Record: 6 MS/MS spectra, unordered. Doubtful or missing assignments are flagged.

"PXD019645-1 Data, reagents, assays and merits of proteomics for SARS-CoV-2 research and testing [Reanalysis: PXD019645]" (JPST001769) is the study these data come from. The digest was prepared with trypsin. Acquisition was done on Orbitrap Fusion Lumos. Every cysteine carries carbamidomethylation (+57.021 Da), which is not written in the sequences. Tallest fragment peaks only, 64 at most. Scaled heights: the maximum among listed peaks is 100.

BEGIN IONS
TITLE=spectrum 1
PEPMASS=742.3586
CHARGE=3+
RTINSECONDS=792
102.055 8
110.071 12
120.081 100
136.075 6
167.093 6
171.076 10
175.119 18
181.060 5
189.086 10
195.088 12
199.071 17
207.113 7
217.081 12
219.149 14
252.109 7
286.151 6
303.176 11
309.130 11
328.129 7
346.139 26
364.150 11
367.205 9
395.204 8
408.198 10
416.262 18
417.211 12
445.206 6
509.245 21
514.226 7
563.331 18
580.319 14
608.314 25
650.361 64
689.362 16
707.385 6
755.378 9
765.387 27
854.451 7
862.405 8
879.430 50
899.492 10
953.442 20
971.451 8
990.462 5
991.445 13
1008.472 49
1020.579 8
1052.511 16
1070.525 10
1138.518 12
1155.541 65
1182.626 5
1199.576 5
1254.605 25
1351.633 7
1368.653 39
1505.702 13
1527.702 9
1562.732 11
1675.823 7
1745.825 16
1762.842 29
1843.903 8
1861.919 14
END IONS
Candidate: ESFVSLGHNVFENDSFLQR
Confidence: 99%
Chemical formula: C99H145N27O32
Precursor mass error: -0.4 ppm
Matched intensity: 80%
Precursor neutral mass: 2224.054 Da
Order not shown by the fragments: E1-S2
Matched peaks: a(1) at 102.055, immonium H at 110.071, immonium F at 120.081, int. GH-CO at 167.093, y(1) at 175.119, a(2) at 189.086, int. GH at 195.088, b(2)-H2O at 199.071, b(2) at 217.081, int. HN at 252.109, y(2)-NH3 at 286.151, y(2) at 303.176, int. GHN at 309.130, b(3)-H2O at 346.139, b(3) at 364.150, int. SLGH at 395.204, int. GHNV at 408.198, y(3) at 416.262, b(4)-H2O at 445.206, y(4) at 563.331, y(5) at 650.361, y(6) at 765.387, y(7)-NH3 at 862.405, y(7) at 879.430, b(9)-H2O at 953.442, b(9) at 971.451, y(8)-H2O at 990.462, y(8)-NH3 at 991.445, y(8) at 1008.472, b(10)-H2O at 1052.511, b(10) at 1070.525, y(9)-NH3 at 1138.518, y(9) at 1155.541, b(11)-H2O at 1199.576, y(10) at 1254.605, y(11)-NH3 at 1351.633, y(11) at 1368.653, y(12) at 1505.702, y(13) at 1562.732, y(14) at 1675.823, y(15)-NH3 at 1745.825, y(15) at 1762.842, y(16)-H2O at 1843.903, y(16) at 1861.919

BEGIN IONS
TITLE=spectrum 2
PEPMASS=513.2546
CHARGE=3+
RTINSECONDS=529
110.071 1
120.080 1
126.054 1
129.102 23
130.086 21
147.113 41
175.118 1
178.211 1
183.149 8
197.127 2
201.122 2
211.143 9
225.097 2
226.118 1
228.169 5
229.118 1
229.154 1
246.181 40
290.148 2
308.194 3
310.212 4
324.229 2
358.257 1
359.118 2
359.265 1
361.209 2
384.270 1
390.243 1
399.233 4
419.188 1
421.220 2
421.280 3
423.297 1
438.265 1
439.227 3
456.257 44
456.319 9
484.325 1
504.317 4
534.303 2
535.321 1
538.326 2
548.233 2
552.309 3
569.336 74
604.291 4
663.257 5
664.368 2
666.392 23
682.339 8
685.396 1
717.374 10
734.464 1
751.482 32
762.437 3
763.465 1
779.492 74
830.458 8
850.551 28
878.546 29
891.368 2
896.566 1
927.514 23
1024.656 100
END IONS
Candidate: SHPVIIDLDEEDR
Confidence: 90%
Chemical formula: C65H104N18O25
Precursor mass error: -0.0 ppm
Matched intensity: 3%
Precursor neutral mass: 1536.742 Da
Order not shown by the fragments: S1-H2, P3-V4, D7-L8
Matched peaks: immonium H at 110.071, y(1) at 175.118, b(2) at 225.097, y(2) at 290.148, y(3) at 419.188, b(4) at 421.220, b(5) at 534.303, y(4) at 548.233, y(5) at 663.257, y(7) at 891.368

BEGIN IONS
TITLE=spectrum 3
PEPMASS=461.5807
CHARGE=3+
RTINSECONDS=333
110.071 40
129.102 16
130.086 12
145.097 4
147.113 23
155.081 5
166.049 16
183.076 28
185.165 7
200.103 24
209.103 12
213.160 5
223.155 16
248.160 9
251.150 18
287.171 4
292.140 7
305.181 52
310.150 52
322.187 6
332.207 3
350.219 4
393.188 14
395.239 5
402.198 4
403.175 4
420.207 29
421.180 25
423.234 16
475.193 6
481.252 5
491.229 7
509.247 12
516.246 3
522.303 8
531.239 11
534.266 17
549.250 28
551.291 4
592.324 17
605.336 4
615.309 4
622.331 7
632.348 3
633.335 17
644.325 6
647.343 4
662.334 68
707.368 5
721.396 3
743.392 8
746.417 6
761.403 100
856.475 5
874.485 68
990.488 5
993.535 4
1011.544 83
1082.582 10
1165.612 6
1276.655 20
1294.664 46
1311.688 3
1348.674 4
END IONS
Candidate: AQTAHIVLEDGTK
Confidence: 99%
Chemical formula: C59H99N17O21
Precursor mass error: +0.1 ppm
Matched intensity: 82%
Precursor neutral mass: 1381.720 Da
Order not shown by the fragments: none
Matched peaks: immonium H at 110.071, y(1)-H2O at 129.102, y(1)-NH3 at 130.086, y(1) at 147.113, b(2)-NH3 at 183.076, int. IV-CO at 185.165, b(2) at 200.103, int. AH at 209.103, int. IV at 213.160, int. HI-CO at 223.155, y(2) at 248.160, int. HI at 251.150, y(3)-H2O at 287.171, int. TAH-H2O at 292.140, y(3) at 305.181, int. TAH at 310.150, int. AHI at 322.187, int. HIV at 350.219, y(4)-H2O at 402.198, y(4) at 420.207, int. TAHI at 423.234, a(5) at 481.252, b(5) at 509.247, y(5)-H2O at 531.239, y(5) at 549.250, y(11)++ at 592.324, b(6) at 622.331, y(6)-H2O at 644.325, y(12)-H2O++ at 647.343, y(6) at 662.334, b(7) at 721.396, y(7)-H2O at 743.392, y(7) at 761.403, y(8)-H2O at 856.475, y(8) at 874.485, y(9)-H2O at 993.535, y(9) at 1011.544, y(10) at 1082.582, y(11)-H2O at 1165.612, y(12)-NH3 at 1294.664, y(12) at 1311.688

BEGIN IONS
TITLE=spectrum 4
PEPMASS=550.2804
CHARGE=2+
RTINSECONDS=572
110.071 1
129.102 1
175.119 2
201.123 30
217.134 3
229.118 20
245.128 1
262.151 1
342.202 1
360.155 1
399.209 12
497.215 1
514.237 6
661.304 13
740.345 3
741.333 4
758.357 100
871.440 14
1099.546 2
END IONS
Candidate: DILPFDHSR
Confidence: 99%
Chemical formula: C49H74N14O15
Precursor mass error: +0.4 ppm
Matched intensity: 100%
Precursor neutral mass: 1098.546 Da
Order not shown by the fragments: D1-I2
Matched peaks: immonium H at 110.071, y(1) at 175.119, a(2) at 201.123, int. PF-CO at 217.134, b(2) at 229.118, int. PF at 245.128, y(2) at 262.151, b(3) at 342.202, int. PFD at 360.155, y(3) at 399.209, y(4)-NH3 at 497.215, y(4) at 514.237, y(5) at 661.304, y(6)-H2O at 740.345, y(6)-NH3 at 741.333, y(6) at 758.357, y(7) at 871.440, p at 1099.546

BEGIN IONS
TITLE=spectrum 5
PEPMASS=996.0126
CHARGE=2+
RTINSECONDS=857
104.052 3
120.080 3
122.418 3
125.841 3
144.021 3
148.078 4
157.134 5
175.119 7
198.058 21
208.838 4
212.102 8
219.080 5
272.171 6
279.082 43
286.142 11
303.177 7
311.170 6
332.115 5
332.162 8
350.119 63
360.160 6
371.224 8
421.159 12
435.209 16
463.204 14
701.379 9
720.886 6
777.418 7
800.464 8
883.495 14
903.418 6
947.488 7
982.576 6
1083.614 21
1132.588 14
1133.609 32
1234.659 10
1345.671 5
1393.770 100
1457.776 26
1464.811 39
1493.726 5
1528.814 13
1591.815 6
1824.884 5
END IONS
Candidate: M[Oxidation]MAIAPNVTVM[Oxidation]VGELVGAR
Confidence: 50%
Other contenders: MM[Oxidation]AIAPNVTVM[Oxidation]VGELVGAR 40%
Too few site-determining ions to place the modification firmly.
Precursor neutral mass: 1990.011 Da
Matched peaks for the leading candidate: immonium M at 104.052, y(1) at 175.119, b(2) at 279.082, y(3) at 303.177, int. PNV at 311.170, b(3) at 350.119, a(4) at 435.209, b(4) at 463.204, y(8) at 800.464, y(9)-CH4SO at 883.495, y(9) at 947.488, y(11)-CH4SO at 1083.614, y(14)-CH4SO at 1393.770, y(14) at 1457.776, y(15)-CH4SO at 1464.811, y(15) at 1528.814

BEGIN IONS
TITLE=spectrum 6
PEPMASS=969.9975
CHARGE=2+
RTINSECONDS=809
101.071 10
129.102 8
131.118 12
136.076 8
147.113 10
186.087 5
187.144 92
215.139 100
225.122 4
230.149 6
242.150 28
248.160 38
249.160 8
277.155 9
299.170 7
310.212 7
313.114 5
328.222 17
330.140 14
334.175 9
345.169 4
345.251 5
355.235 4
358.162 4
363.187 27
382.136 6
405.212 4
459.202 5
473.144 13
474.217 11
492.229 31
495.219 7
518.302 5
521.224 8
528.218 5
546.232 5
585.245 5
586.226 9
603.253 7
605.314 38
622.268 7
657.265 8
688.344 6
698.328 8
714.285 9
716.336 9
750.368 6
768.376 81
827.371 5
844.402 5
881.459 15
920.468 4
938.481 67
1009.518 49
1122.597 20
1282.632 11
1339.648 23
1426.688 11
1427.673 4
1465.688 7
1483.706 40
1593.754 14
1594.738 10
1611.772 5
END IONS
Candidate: TLLQGSGCLAGIYLEDTK
Confidence: 99%
Chemical formula: C84H139N21O29S
Precursor mass error: +1.9 ppm
Matched intensity: 85%
Precursor neutral mass: 1937.980 Da
Order not shown by the fragments: T1-L2
Matched peaks: immonium Q at 101.071, y(1)-H2O at 129.102, immonium Y at 136.076, y(1) at 147.113, int. QG at 186.087, a(2) at 187.144, b(2) at 215.139, y(2)-H2O at 230.149, int. LQ at 242.150, y(2) at 248.160, int. IY-CO at 249.160, int. IY at 277.155, int. LQG at 299.170, b(3)-H2O at 310.212, b(3) at 328.222, int. QGSG at 330.140, int. GIY at 334.175, int. LLQ at 355.235, int. LED at 358.162, y(3) at 363.187, int. AGIY at 405.212, y(4)-H2O at 474.217, y(4) at 492.229, int. YLED at 521.224, y(5) at 605.314, y(6)-H2O at 750.368, y(6) at 768.376, y(7) at 881.459, y(8)-H2O at 920.468, y(8) at 938.481, y(9) at 1009.518, y(10) at 1122.597, y(11) at 1282.632, y(12) at 1339.648, y(13) at 1426.688, y(14)-H2O at 1465.688, y(14) at 1483.706, y(15)-H2O at 1593.754, y(15)-NH3 at 1594.738, y(15) at 1611.772